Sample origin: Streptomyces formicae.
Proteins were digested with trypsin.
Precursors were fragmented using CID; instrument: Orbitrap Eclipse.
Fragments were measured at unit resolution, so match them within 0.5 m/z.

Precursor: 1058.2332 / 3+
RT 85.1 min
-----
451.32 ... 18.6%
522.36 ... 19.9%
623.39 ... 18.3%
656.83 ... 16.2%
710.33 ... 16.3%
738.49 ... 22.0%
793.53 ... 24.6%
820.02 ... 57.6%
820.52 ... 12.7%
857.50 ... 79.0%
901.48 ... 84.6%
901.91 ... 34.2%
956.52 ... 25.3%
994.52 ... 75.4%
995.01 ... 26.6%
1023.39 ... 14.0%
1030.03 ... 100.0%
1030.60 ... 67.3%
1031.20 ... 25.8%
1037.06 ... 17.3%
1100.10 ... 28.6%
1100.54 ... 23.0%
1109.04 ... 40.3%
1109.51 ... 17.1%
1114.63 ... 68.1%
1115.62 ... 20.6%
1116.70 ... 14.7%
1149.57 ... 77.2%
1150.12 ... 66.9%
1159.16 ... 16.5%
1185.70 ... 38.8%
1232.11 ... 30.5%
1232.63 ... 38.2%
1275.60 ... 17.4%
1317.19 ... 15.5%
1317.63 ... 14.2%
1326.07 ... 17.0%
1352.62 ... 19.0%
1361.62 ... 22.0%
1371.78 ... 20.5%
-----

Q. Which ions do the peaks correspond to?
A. 451.32 y1 +K(+304.21) | 522.36 y2 +A | 623.39 y3 +T | 710.33 y4 +S | 857.50 y5 +M(+15.99) | 956.52 y6 +V | 1114.63 y8 +GT | 1185.70 y9 +A | 1371.78 y10 +W | 656.83 b6++ | 738.49 b7++ +Y | 820.02 b8++ +Y | 901.48 b9++ +Y | 994.52 b10++ +W | 1030.03 b11++ +A | 1109.04 b13++ +GT | 1232.63 b15++ +VM(+15.99) | 1275.60 b16++ +S | 1326.07 b17++ +T | 1361.62 b18++ +A | 1100.10 b13-H2O++ | 1317.19 b17-H2O++ | 1352.62 b18-H2O++ | 1115.62 y8 isotope

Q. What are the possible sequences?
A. (+304.21)-DK(+304.21)YTPVYYYWAGTVM(+15.99)STAK(+304.21) (99%)